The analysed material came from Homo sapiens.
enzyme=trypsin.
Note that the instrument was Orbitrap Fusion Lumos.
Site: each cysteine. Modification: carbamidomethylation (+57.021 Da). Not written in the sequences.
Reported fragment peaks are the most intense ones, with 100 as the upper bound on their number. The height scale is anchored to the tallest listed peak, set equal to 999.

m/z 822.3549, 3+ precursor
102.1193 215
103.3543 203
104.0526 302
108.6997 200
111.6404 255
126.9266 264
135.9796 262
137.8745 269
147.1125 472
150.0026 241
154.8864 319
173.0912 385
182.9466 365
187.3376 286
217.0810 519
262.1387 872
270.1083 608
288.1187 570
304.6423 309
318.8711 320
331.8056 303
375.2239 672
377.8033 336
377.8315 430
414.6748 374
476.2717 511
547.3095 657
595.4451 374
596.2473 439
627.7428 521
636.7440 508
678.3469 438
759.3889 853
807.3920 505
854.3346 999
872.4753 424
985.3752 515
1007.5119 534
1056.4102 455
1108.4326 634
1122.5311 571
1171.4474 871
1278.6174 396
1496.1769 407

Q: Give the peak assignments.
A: 104.0526 imm. M | 147.1125 y1 | 173.0912 internal TA | 217.0810 internal DT | 262.1387 y2 | 270.1083 internal ADT-H2O | 288.1187 internal ADT | 375.2239 y3 | 476.2717 y4 | 547.3095 y5 | 596.2473 b4 | 627.7428 b10-H2O++ | 636.7440 b10++ | 759.3889 y7-CH4SO | 854.3346 b6 | 872.4753 y8-CH4SO | 985.3752 b7 | 1007.5119 y9 | 1056.4102 b8 | 1122.5311 y10 | 1171.4474 b9

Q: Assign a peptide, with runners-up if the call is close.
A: {"ERYM(ox)EEMADTADAIEM(ox)ATLDK": "99%"}

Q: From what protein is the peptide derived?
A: Dynactin subunit 1 (DCTN1, Q14203), residues 291 to 311.